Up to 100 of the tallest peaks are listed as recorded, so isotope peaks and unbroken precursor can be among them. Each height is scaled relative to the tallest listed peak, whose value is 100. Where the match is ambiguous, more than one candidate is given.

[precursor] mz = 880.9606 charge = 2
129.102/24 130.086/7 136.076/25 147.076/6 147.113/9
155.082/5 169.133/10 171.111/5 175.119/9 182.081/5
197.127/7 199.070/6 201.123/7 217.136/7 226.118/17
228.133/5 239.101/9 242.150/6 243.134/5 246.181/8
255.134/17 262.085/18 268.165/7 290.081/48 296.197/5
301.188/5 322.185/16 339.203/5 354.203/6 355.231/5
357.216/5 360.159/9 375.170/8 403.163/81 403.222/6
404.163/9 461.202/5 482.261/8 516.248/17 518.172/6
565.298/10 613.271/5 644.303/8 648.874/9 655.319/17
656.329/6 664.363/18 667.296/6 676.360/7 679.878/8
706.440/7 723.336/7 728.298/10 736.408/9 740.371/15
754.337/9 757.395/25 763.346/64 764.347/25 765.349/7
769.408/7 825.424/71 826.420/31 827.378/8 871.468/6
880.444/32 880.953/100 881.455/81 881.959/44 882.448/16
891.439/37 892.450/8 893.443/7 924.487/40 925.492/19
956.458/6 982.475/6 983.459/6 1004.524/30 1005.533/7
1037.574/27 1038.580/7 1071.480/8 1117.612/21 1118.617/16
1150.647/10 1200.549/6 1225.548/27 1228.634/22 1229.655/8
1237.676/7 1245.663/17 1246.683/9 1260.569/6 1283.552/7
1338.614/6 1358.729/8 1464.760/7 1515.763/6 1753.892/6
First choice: C(+57.02)EILQLLKPMC(+57.02)EVK
Match probability: 0.99
Mods: carbamidomethylation on C1 and carbamidomethylation on C11
Calculated mass: 1759.9035 Da
Bond coverage: 9 of 13
Protein: Serine-protein kinase ATM (ATM, Q13315)
Location: 1821-1834
Organism: Homo sapiens
Order taken from the database: C1-E2, P9-E12
Marked peaks:
880.95	prec 2+
403.16	b3
881.46	prec 2+ isotope
763.35	y6
290.08	b2
881.96	prec 2+ 2nd isotope
891.44	y7
1004.52	y8
764.35	y6 isotope
757.40	b6
129.10	y1-H2O
1228.63	y10-NH3
1117.61	y9
262.09	a2
1245.66	y10
516.25	b4
1118.62	y9 isotope
740.37	b6-NH3
147.11	y1
404.16	b3 isotope
892.45	y7 isotope
644.30	b5
246.18	y2
679.88	y11 2+
375.17	a3
1005.53	y8 isotope
765.35	y6 2nd isotope
130.09	y1-NH3
518.17	PMC(+57.02)E internal
355.23	ILQ internal
357.22	y3-H2O
Further peaks fit a co-eluting peptide: LMDYSLLVGIHDVER, charge 2, m/z 880.46; its peaks: y1 175.12, b3 360.16, b6 723.34, y7 825.42, y8 924.49, y9 1037.57

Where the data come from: The sample material stems from Homo sapiens. Sample conditions: material: peripheral blood mononuclear cell nuclear extract; treatment: none (nuclear proteome); extract: nuclear extract, FASP digest; method: label-free, UPS2 spike-in. The proteins had been digested by trypsin. Fragmentation by HCD.